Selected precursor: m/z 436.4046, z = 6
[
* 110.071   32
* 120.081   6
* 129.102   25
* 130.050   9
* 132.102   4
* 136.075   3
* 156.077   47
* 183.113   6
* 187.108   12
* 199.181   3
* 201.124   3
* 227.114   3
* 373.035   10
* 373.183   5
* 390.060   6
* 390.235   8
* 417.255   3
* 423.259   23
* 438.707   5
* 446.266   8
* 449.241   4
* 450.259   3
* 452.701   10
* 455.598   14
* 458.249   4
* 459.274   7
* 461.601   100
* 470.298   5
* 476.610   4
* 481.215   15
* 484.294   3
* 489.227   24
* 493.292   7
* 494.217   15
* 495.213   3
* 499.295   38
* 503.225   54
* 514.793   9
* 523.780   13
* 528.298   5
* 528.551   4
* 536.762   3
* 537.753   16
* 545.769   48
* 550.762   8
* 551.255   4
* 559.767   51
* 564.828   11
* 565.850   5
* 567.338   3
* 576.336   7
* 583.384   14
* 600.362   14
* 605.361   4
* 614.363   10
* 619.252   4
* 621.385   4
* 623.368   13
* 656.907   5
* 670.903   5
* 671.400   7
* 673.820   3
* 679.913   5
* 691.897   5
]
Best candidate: SREMDRETLIDVARTSLRTKVH [90%]
Chemical formula: C108H189N37O36S
Monoisotopic mass: 2612.3817 Da
Precursor mass error: +0.9 ppm
Explained intensity: 54%
Backbone bonds with an ion: 9 of 21
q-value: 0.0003
Protein's organism: Homo sapiens
Measured neutral mass: 2612.384 Da
Stretches of unproven order: S1-E3, M4-D5, R6-E7, A13-V21
Matched peaks: y(12)(3+) 461.601, b(8)(2+) 503.225, b(9)(2+) 559.767, y(1) 156.077, y(13)(3+) 499.295, imm(H) 110.071, y(11)(3+) 423.259, b(8)-H2O(2+) 494.217, y(5)-NH3 623.368, b(7)(2+) 452.701, y(10)(3+) 390.235, b(9)-H2O(2+) 550.762, y(10)-NH3(2+) 576.336, int. SL-H2O 183.113, b(3) 373.183, y(12)(2+) 691.897, b(5) 619.252, b(9)-NH3(2+) 551.255, int. SL 201.124, b(2)-NH3 227.114, b(11)(2+) 673.820

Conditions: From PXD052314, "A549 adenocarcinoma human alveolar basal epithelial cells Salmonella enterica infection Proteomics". The study's record names Escherichia coli and Homo sapiens. The sample: strain: A549; material: cells. Digestion protocol: none (no protease). For these measurements the instrument was Orbitrap Exploris 480 and fragmentation was done by HCD.